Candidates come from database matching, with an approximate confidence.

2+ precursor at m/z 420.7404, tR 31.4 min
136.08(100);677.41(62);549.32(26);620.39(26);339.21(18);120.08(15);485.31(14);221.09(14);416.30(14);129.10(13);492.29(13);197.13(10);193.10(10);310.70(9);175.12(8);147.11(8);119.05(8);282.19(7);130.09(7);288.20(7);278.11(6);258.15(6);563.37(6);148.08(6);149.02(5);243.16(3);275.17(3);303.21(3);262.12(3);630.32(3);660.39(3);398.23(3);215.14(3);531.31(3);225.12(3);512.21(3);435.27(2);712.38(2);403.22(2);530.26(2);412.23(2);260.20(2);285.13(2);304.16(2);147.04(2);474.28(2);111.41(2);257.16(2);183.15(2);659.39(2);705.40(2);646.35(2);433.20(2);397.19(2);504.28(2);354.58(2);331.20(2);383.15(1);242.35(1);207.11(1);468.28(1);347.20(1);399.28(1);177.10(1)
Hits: {"YGGFLRK": 0.99}
Formula: C40H61N11O9 | Monoisotopic mass: 839.4654 Da | Matched intensity: 66%
Peak identities:
- 136.08: immonium Y
- 677.41: y6
- 620.39: y5
- 339.21: y6^2
- 120.08: immonium F
- 221.09: b2
- 416.30: y3
- 129.10: y1-18
- 193.10: a2
- 310.70: y5^2
- 147.11: y1
- 282.19: y4^2
- 130.09: y1-17
- 278.11: b3
- 563.37: y4
- 303.21: y2
- 262.12: GGF internal
- 660.39: y6-17
- 412.23: p-17^2
- 474.28: GFLR internal

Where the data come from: Sample source (organism): Homo sapiens. The enzyme used for digestion was trypsin. Fragmentation mode: HCD.